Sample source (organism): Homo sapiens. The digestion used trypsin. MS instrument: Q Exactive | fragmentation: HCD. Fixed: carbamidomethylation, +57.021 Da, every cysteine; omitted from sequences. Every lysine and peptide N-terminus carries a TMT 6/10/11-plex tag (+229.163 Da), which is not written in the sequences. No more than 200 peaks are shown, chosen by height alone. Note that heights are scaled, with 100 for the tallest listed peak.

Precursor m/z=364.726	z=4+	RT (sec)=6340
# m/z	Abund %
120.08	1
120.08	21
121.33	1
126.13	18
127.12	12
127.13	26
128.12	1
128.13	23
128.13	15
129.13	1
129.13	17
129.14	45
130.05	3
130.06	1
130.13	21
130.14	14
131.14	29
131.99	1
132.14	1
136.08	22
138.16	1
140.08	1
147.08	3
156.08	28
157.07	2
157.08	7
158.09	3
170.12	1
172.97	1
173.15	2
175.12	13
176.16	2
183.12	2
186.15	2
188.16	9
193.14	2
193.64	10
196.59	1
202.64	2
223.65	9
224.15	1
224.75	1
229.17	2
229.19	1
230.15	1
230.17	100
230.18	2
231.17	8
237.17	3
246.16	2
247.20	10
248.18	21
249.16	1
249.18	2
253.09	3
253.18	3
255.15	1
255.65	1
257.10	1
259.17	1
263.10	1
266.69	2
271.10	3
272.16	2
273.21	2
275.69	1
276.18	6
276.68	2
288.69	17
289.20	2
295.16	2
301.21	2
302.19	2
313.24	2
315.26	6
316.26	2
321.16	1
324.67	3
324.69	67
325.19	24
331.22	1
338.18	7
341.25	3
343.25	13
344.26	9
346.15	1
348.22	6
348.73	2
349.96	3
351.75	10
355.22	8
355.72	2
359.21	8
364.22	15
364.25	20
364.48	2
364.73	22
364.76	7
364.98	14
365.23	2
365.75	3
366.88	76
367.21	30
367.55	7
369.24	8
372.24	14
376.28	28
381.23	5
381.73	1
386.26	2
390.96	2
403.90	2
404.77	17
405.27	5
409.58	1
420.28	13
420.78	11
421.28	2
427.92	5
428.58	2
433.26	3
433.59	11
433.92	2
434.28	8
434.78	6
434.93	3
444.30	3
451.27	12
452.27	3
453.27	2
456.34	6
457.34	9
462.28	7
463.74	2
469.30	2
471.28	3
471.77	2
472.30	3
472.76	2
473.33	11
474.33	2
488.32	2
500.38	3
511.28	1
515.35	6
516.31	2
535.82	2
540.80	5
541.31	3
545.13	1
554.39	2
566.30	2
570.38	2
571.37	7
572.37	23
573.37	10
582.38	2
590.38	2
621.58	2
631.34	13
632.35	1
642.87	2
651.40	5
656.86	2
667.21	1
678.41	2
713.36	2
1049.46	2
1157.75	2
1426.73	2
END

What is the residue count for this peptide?
7 residues in total.

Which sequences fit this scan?
1. RFDIYRK 0.99

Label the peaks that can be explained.
  230.17 whole tag
  324.69 b_3++
  129.14 reporter
  131.14 reporter
  376.28 y_1
  127.13 reporter
  325.19 b_3++ isotope
  128.13 reporter
  136.08 imm. Y
  364.73 prec++++
  130.13 reporter
  120.08 imm. F
  126.13 reporter
  129.13 reporter
  404.77 y_4++
  128.13 reporter
  130.14 reporter
  364.98 prec++++ isotope
  631.34 b_3-NH3
  127.12 reporter
  193.64 b_1++
  231.17 whole tag isotope
  462.28 y_5++
  515.35 y_2-NH3
  348.22 y_3++
  405.27 y_4++ isotope
  381.23 b_4++
  433.26 internal IYR
  678.41 y_3-NH3
  348.73 y_3++ isotope
  266.69 y_2++
  516.31 b_2-NH3
  535.82 y_6++
  365.23 prec++++ 2nd isotope
  381.73 b_4++ isotope
  632.35 b_3-NH3 isotope
  128.12 reporter
  129.13 reporter
  132.14 reporter isotope